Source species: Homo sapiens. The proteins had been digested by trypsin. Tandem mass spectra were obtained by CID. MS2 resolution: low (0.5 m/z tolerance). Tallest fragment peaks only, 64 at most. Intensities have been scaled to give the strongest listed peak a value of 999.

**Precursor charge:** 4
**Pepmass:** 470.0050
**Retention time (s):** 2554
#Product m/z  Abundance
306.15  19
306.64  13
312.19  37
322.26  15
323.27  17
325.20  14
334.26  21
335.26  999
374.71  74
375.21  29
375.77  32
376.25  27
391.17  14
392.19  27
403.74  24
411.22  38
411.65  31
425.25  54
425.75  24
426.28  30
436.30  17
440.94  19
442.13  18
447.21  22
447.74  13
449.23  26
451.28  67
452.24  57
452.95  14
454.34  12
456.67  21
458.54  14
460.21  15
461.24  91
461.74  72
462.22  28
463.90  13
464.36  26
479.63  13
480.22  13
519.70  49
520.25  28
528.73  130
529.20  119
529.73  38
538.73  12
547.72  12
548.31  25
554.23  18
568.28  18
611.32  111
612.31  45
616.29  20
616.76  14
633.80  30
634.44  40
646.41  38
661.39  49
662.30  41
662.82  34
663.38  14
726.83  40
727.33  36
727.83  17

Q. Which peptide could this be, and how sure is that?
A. [TMTpro]-MPLHEGSPLGELHR
Probability: 0.99

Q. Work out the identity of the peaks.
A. 312.19 [y2] | 425.25 [y3] | 528.73 [b7++] | 611.32 [y5] | 612.31 [y5 isotope] | 646.41 [b3]

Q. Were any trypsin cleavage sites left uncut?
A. Zero.

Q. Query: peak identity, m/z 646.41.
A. Ion: b3. m/z: 646.41. Corresponds to the first 3 residues (MPL), charge 1+.